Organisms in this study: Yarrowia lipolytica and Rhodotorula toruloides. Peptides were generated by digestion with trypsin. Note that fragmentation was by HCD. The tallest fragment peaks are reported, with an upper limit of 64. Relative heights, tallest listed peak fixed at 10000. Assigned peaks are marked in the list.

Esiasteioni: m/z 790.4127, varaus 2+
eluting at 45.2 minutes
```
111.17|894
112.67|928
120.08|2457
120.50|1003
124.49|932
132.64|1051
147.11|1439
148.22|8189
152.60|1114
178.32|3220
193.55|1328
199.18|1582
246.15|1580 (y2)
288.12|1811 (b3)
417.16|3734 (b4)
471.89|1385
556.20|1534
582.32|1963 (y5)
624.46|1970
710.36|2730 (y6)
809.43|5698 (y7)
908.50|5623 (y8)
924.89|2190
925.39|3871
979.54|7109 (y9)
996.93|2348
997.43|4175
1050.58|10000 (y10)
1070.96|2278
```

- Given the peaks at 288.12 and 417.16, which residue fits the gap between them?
  The separation is 129.04, consistent with glutamate (E) at residue mass 129.04.

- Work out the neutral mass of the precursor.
  Take the m/z, subtract 1.00728, multiply what remains by 2, and you get 1578.811 Da.

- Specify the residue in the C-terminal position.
  It is arginine (R).

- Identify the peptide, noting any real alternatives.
  1. TADEIAAVVQAHQAR	99%